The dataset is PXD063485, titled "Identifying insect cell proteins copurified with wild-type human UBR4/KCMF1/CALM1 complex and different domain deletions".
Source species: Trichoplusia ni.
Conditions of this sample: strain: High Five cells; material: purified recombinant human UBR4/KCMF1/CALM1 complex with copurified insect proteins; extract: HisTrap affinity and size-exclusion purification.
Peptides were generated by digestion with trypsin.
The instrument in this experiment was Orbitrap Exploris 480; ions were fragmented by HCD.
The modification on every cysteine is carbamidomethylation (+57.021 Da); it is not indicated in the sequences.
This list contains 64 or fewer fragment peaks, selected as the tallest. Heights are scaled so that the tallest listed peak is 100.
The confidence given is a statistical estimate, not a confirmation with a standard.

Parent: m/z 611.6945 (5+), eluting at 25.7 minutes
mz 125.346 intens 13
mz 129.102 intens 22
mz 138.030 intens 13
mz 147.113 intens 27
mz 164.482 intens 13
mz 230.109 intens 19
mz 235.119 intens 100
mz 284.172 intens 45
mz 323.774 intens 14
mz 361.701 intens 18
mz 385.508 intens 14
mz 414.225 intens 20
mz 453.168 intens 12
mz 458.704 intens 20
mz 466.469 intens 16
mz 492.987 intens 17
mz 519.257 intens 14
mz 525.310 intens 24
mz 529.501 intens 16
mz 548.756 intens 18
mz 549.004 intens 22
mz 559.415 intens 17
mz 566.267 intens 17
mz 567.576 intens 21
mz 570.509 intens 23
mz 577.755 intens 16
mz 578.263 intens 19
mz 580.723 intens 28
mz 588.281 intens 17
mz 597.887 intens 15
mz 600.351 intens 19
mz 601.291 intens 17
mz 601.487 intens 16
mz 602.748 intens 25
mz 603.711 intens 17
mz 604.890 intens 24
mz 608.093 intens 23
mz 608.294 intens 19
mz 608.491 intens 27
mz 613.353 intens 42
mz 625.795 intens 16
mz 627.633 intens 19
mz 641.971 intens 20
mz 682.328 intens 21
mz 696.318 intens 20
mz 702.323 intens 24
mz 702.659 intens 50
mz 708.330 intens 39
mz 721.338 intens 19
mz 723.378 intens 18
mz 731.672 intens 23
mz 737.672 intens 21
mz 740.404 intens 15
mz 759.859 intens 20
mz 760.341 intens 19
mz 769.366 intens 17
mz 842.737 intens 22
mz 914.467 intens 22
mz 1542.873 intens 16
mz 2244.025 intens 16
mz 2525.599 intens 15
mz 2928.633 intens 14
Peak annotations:
147.113,y1 +K
284.172,y2 +H
525.310,y4 +IQ
740.404,y6 +QS
414.225,y7²⁺ +S
914.467,y8 +S
588.281,y11²⁺ +SSS
682.328,y13²⁺ +ST
235.119,b2 +HP
230.109,b4²⁺ +SH
458.704,b10²⁺
577.755,b12²⁺ +HT
385.508,b12³⁺
129.102,y1-H2O
723.378,y6-NH3
361.701,y6-H2O²⁺
769.366,b16-NH3²⁺
608.093,precursor-H2O⁵⁺
608.294,precursor-H2O⁵⁺+i
608.491,precursor-H2O⁵⁺+2i
ID: HPSHAGGGTNHTLSISHSTSSSSSQSIQHK, 0.90
Molecular formula: C124H196N44O47 | Mass error: +2.0 ppm | Bonds covered: 12 of 29 | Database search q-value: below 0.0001 | Organism: Trichoplusia ni | Observed mass: 3053.436 Da | Order taken from the database: H1-P2, S3-H4, A5-N10, H11-T12, L13-H17, S18-T19, Q25-S26, I27-Q28